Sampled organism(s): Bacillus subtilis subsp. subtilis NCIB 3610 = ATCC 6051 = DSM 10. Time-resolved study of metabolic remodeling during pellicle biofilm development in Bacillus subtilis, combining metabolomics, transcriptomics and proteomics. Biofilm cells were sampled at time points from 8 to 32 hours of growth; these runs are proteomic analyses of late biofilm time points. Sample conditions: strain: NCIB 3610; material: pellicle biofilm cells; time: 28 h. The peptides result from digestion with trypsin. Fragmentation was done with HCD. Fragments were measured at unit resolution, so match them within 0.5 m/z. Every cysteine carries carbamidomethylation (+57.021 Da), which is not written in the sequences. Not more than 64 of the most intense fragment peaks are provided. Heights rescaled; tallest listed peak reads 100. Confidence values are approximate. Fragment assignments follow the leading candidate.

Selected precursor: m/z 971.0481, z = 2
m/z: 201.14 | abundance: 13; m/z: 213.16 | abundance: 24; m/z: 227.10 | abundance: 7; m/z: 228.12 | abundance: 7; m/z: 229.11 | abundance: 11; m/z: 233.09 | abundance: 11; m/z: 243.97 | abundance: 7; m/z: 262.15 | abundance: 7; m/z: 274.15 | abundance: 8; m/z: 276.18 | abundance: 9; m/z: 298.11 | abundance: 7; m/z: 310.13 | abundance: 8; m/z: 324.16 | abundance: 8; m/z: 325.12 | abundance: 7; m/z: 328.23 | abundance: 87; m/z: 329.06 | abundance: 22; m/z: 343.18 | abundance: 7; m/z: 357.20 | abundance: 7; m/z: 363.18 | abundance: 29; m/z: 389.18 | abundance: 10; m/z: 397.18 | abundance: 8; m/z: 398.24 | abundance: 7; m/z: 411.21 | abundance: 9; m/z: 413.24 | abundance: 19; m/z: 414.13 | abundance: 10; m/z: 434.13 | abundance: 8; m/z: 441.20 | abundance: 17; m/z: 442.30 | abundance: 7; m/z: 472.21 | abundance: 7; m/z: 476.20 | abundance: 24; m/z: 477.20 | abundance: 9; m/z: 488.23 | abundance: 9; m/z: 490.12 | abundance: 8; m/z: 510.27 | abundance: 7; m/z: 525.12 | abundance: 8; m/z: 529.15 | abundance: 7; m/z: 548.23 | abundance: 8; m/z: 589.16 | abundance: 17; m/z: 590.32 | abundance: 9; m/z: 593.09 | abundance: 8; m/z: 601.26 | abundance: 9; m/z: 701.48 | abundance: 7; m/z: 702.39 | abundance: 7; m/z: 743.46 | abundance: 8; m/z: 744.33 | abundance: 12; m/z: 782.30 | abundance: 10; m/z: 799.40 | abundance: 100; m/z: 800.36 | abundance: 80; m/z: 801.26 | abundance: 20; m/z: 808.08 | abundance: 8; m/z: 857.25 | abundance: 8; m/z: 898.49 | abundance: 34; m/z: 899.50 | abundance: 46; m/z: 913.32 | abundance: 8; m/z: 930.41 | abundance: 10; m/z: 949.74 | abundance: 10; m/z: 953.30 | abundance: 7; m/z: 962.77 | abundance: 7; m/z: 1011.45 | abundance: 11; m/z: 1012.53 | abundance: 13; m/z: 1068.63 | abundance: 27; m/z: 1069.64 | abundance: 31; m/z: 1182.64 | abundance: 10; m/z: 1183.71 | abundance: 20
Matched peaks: y2 +TR (276.18), y3 +S (363.18), y4 +L (476.20), y5 +L (589.16), y6 +L (702.39), y7 +P (799.40), y8 +V (898.49), y9 +I (1011.45), y10 +G (1068.63), y11 +N (1182.64), b2 +IV (213.16), b3 +D (328.23), b4 +L (441.20), b5 +C (601.26), b9 (930.41), b3-18 (310.13), b9-17 (913.32), a4 (413.24), y4 iso1 (477.20)
Putative peptide: IVDLCTGNGIVPLLLSTR (prob. 0.99)
Chemical formula: C85H149N23O26S | Mass error: +2.7 ppm | Cleavages seen: 14 of 17 | Source protein: Probable RNA methyltransferase YabB (yabB, P37543) | Protein positions: 49-66 | Organism: Bacillus subtilis | Measured neutral mass: 1940.082 Da